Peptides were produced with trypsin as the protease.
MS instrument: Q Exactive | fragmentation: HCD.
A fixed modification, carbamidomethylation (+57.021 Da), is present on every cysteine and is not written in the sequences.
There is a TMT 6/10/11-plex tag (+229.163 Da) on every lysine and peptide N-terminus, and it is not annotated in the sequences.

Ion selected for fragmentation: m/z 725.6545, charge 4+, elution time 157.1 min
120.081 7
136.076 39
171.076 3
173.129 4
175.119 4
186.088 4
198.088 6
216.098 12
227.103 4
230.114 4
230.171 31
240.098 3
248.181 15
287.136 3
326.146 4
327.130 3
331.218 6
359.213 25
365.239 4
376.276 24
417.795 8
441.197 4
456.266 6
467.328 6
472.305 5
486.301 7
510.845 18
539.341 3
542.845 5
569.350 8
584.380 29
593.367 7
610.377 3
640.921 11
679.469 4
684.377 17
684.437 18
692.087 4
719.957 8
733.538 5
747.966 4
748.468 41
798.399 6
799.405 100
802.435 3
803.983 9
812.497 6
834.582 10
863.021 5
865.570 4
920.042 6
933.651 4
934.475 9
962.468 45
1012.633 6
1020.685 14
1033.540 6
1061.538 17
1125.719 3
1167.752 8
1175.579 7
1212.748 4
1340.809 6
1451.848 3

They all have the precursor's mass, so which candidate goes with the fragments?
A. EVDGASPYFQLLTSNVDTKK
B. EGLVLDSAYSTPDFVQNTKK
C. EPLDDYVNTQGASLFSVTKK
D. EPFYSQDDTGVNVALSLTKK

C (EPLDDYVNTQGASLFSVTKK). How many b and y ions does each candidate match? 5 for A, 5 for B, 25 for C and 6 for D.

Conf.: very high
Fragment ions:
m/z 376.28: y1
m/z 733.54: y2
m/z 834.58: y3
m/z 417.80: y3 2+
m/z 933.65: y4
m/z 467.33: y4 2+
m/z 1020.69: y5
m/z 510.85: y5 2+
m/z 1167.75: y6
m/z 584.38: y6 2+
m/z 640.92: y7 2+
m/z 684.44: y8 2+
m/z 719.96: y9 2+
m/z 748.47: y10 2+
m/z 812.50: y11 2+
m/z 863.02: y12 2+
m/z 920.04: y13 2+
m/z 359.21: b1
m/z 456.27: b2
m/z 569.35: b3
m/z 684.38: b4
m/z 799.41: b5
m/z 962.47: b6
m/z 1061.54: b7
m/z 1175.58: b8
m/z 803.98: y11-NH3 2+
m/z 331.22: a1
m/z 934.48: a6
m/z 1033.54: a7
m/z 186.09: internal QG
m/z 198.09: internal NT-H2O
m/z 216.10: internal NT
m/z 230.11: internal TQ
m/z 287.14: internal TQG
m/z 441.20: internal PLDD
m/z 120.08: F immonium
m/z 136.08: Y immonium
m/z 230.17: whole tag